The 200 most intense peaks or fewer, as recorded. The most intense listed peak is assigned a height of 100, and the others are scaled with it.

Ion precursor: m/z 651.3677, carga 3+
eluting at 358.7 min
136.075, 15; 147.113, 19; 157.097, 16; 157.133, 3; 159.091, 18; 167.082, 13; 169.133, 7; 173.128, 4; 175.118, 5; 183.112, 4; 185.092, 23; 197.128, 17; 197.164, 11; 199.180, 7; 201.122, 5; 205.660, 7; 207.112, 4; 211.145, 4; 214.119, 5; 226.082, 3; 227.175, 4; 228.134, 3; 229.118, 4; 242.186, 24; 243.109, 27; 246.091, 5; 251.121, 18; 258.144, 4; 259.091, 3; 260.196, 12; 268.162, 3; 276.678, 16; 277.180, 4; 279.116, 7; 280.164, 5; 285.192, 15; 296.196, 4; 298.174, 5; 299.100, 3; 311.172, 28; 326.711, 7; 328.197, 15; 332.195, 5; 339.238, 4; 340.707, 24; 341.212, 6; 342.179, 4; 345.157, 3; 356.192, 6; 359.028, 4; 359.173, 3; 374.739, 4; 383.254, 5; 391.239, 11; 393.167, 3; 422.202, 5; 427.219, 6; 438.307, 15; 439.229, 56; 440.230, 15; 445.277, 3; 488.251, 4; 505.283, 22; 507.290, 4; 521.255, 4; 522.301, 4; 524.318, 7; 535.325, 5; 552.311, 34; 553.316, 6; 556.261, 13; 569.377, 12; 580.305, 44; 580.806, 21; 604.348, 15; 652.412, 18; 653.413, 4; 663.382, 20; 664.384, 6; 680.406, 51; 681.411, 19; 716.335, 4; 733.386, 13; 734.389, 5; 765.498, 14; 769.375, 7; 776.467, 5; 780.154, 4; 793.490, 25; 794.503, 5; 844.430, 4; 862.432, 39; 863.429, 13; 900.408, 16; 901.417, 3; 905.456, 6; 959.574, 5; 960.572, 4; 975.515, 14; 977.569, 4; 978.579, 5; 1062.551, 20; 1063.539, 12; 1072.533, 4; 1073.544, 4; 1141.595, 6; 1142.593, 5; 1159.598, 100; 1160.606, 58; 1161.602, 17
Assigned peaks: y1 +K at 147.113, y2 +I at 260.196, y3 +M at 391.239, y4 +N at 505.283, y5 +V at 604.348, y6 +E at 733.386, y7 +E at 862.432, y8 +I at 975.515, y9 +S at 1062.551, y10 +P at 1159.598, y10(2+) at 580.305, b2 +KI at 242.186, b3 +P at 339.238, b4 +V at 438.307, b5(2+) +N at 276.678, b6 +Q at 680.406, b6(2+) at 340.707, b7 +I at 793.490, b9 +PS at 977.569, y4-NH3 at 488.251, y10-H2O at 1141.595, b4-NH3(2+) at 211.145, b5-NH3 at 535.325, b5-NH3(2+) at 268.162, b6-NH3 at 663.382, b6-NH3(2+) at 332.195, b7-NH3 at 776.467, a6 at 652.412, a7 at 765.498, int PS-CO at 157.097, int PS-H2O at 167.082, int PV-CO at 169.133, int SI-CO at 173.128, int SI-H2O at 183.112, int PS at 185.092, int PV at 197.128, int SI at 201.122, int VN at 214.119, int EV at 229.118, int NQ at 243.109, int NM at 246.091, int EE at 259.091, int IPS-H2O at 280.164, int IPS at 298.174, int PVN at 311.172, int VNQ at 342.179, int VNM at 345.157, int NQI at 356.192, int NMI at 359.173, int PSIE at 427.219, int PVNQ at 439.229, int PVNQI at 552.311, int PSIEE at 556.261, b5(2+) iso1 at 277.180, b6(2+) iso1 at 341.212, int PVNQ iso1 at 440.230, int PVNQI iso1 at 553.316, y10(2+) iso1 at 580.806, a6 iso1 at 653.413, b6-NH3 iso1 at 664.384, b6 iso1 at 681.411, y6 iso1 at 734.389, y7 iso1 at 863.429, y10-H2O iso1 at 1142.593, y10 iso1 at 1160.606, y10 iso2 at 1161.602
Suggested sequence: KIPVNQIPSIEEVNMIK
Reliability: 0.99
Modified residues: none
Calculated monoisotopic mass: 1951.0812 Da
Error: +0.0 ppm
Explained intensity: 78%
Source protein: Transcription factor BTF3 (TRIADDRAFT_64133, B3S3N5)
Precursor neutral mass: 1951.081 Da
Order taken from the database: K1-I2

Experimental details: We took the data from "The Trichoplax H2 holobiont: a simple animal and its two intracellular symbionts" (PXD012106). Sample source (organism): Trichoplax sp. H2. Sample conditions: material: whole animals. Proteolysis: trypsin. Fragmentation was carried out by HCD, with Q Exactive as the instrument.